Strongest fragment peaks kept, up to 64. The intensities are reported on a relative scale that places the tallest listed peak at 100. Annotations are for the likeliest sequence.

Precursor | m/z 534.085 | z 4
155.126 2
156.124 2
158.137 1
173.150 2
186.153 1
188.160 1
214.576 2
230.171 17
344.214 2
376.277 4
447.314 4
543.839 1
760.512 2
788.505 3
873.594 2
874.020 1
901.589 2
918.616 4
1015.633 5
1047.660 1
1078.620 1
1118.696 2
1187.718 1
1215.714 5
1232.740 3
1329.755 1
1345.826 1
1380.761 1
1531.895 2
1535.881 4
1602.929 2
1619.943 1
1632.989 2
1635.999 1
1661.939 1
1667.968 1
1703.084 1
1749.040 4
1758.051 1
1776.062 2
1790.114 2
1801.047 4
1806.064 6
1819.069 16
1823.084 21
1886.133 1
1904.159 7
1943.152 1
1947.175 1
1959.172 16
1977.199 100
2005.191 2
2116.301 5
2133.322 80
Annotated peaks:
376.277  y1 +K[TMT6plex]
447.314  y2 +A
918.616  y4 +NK[TMT6plex]
1047.660  y5 +E
1118.696  y6 +A
1232.740  y7 +N
1345.826  y8 +I
1703.084  y9 +K[TMT6plex]
1790.114  y10 +S
344.214  b1 +[TMT6plex]-N
788.505  b3 +SK[TMT6plex]
901.589  b4 +I
1015.633  b5 +N
543.839  b6^2+ +A
1215.714  b7 +E
1329.755  b8 +N
1758.051  b10 +K[TMT6plex]A
760.512  a3
873.594  a4
1187.718  a7
2133.322  precursor
230.171  cleaved tag
Proposed peptides:
  [TMT6plex]-NSK[TMT6plex]INAENK[TMT6plex]AK[TMT6plex]: fairly high
Calculated mass: 2132.3089 Da
Matched intensity: 40%
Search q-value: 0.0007
Taxon: Homo sapiens
Observed mass: 2132.311 Da
Order not shown by the fragments: none

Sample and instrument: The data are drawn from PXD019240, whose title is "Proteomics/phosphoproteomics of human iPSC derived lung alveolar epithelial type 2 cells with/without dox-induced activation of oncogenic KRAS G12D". Organism(s): Homo sapiens. Sample details: strain: iPSC line with NKX2-1 GFP and SFTPC tdTomato reporters; material: iPSC-derived alveolar epithelial type 2 cells; genotype: doxycycline-inducible KRAS G12D in AAVS1; extract: whole proteome; tmt mix: doxycycline vs vehicle. Digestion protease: trypsin. Tandem mass spectra were obtained on Q Exactive HF-X. The software merged each recognised isotope cluster into one peak at charge 1.